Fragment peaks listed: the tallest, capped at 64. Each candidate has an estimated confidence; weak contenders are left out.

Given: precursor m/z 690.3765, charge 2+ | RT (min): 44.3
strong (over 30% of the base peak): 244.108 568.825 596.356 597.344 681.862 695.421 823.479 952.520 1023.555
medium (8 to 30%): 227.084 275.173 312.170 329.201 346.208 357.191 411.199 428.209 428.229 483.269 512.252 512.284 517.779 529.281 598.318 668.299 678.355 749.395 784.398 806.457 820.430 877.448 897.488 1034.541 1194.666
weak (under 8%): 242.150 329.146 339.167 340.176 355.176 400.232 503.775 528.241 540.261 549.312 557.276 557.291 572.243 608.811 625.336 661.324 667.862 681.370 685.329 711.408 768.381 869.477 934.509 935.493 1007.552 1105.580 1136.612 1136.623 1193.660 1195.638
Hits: {"WGIAEQVLHAAGK": "near certain"}
Modified residues: none
Monoisotopic mass: 1378.7357 Da
Precursor mass error: +2.0 ppm
Matched intensity: 77%
Cleavages seen: 10 of 12
Neutral mass: 1378.738 Da
Fragment assignments: y3 275.173, y4 346.208, y5 483.269, y6 596.356, y7 695.421, y8 823.479, y9 952.520, y10 1023.555, y10++ 512.284, y11++ 568.825, y12 1193.660, y12++ 597.344, b2 244.108, b3 357.191, b4 428.229, b5 557.276, b6 685.329, b7 784.398, b8 897.488, b9 1034.541, b9++ 517.779, b10 1105.580, y8-NH3 806.457, y9-H2O 934.509, y9-NH3 935.493, y10-NH3++ 503.775, b6-NH3 668.299, b12-NH3++ 608.811, a3 329.201, a4 400.232, a5 529.281, p-H2O++ 681.370, p-NH3++ 681.862, internal-GIA 242.150, internal-AEQ 329.146, y12 isotope 1194.666

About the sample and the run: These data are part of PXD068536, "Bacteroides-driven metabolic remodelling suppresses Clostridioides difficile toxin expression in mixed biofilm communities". Organism: Phocaeicola dorei CL02T00C15. Protease: trypsin. The instrument in this experiment was timsTOF Pro.